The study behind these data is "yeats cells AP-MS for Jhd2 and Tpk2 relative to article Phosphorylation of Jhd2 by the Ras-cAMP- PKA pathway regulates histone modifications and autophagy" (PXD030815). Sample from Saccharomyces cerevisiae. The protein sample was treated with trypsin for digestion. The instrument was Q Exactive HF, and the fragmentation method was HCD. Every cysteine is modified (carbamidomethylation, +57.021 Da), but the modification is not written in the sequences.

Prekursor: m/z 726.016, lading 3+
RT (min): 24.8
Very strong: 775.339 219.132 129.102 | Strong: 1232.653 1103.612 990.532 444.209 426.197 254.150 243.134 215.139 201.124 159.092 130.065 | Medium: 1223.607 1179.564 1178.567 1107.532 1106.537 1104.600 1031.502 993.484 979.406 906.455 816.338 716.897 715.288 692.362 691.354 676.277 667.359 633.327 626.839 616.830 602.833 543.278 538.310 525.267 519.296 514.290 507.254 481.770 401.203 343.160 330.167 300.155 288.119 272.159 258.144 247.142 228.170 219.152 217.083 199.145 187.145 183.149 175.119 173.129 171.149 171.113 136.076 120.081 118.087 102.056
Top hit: LTGELLPTSGEVYTHENCR
Estimated confidence: almost certain, 99%
Theoretical neutral mass: 2175.0266 Da; Intensity explained: 25%; Observed mass: 2175.026 Da
Fragment ions:
m/z 175.119: y1+
m/z 715.288: y5+
m/z 816.338: y6+
m/z 979.406: y7+
m/z 676.277: y11++
m/z 775.339: y13++
m/z 215.139: b2+
m/z 272.159: b3+
m/z 401.203: b4+
m/z 514.290: b5+
m/z 254.150: b3-H2O+
m/z 187.145: a2+
m/z 288.119: int(TGE)
m/z 300.155: int(GEL)
m/z 343.160: int(PTSG)
m/z 102.056: imm. E
m/z 136.076: imm. Y